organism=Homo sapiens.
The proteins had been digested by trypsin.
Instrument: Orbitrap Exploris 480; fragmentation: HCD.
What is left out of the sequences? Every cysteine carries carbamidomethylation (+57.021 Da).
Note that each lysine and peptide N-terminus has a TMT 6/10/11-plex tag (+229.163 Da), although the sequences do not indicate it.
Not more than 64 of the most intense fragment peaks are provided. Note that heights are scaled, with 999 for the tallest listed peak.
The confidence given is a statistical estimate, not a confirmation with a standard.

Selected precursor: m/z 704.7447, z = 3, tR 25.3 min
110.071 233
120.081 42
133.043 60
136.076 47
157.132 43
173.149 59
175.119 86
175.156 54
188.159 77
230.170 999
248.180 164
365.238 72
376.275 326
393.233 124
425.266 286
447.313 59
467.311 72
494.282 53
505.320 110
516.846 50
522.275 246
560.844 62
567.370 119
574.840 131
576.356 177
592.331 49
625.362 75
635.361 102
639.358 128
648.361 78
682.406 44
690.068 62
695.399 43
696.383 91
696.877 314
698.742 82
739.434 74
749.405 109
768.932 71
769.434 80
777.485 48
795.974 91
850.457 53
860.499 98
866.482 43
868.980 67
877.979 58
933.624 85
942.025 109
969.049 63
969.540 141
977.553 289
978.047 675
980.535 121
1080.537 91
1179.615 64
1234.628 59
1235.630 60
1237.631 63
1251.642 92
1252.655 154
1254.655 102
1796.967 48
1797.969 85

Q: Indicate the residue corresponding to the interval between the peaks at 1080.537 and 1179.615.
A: The spacing comes out at 99.078. That corresponds to valine (V), residue mass 99.068.

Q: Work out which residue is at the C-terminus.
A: K, that is, lysine.

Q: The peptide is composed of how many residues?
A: 12 residues.

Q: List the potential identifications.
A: YELNTETVKAEK
Probability correct: 0.99
Other contenders: none found

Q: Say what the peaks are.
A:
- 136.076: imm. Y
- 230.170: whole tag
- 365.238: a1
- 376.275: y1
- 393.233: b1
- 467.311: y4(2+)
- 494.282: a2
- 505.320: y2
- 516.846: y5(2+)
- 522.275: b2
- 567.370: y6(2+)
- 576.356: y3
- 635.361: b3
- 682.406: y8(2+)
- 698.742: parent-18(3+)
- 739.434: y9(2+)
- 749.405: b4
- 768.932: b9(2+)
- 769.434: b9(2+) 13C
- 795.974: y10(2+)
- 850.457: b5
- 860.499: y11(2+)
- 868.980: b11(2+)
- 933.624: y4
- 1080.537: b7
- 1179.615: b8

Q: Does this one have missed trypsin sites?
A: 1, after K9.

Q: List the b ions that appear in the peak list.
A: b1, b2, b3, b4, b5, b7, b8, b9 and b11.

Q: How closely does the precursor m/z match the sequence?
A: The theoretical m/z is 704.7434, which gives an error of +1.9 ppm.

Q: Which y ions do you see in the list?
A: y1, y2, y3, y4, y5, y6, y8, y9, y10 and y11.